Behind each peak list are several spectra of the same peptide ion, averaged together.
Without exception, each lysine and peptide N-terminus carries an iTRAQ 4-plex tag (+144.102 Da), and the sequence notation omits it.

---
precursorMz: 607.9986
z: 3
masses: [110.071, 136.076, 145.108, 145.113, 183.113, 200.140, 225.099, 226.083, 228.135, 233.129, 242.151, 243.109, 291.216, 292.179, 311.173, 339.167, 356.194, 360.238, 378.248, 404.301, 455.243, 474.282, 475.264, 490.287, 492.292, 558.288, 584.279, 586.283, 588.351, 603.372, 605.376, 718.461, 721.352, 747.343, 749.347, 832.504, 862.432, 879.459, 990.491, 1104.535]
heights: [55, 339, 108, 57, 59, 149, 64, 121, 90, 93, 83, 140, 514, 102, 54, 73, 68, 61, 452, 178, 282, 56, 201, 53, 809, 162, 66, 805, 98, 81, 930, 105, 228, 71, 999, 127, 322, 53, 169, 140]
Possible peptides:
* FYMYLQNILNSK, 99%
Modifications: only the fixed ones
Molecular formula: C80[13C]6H132N18[15N]2O21S
Theoretical neutral mass: 1820.9739 Da
Peak annotations: 136.08 (imm(Y)) | 145.11 (cleaved tag) | 200.14 (internal-NI-CO) | 228.14 (internal-NI) | 242.15 (internal-LQ) | 243.11 (internal-QN) | 291.22 (y1) | 292.18 (b1) | 356.19 (internal-LQN) | 360.24 (y2-H2O) | 378.25 (y2) | 455.24 (b2) | 474.28 (y3-H2O) | 475.26 (y3-NH3) | 492.29 (y3) | 558.29 (a3) | 586.28 (b3) | 588.35 (y4-NH3) | 605.38 (y4) | 718.46 (y5) | 721.35 (a4) | 749.35 (b4) | 832.50 (y6) | 862.43 (b5) | 990.49 (b6) | 1104.54 (b7)

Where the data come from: The specimen is from Plasmodium falciparum. For these spectra the fragmentation method was HCD.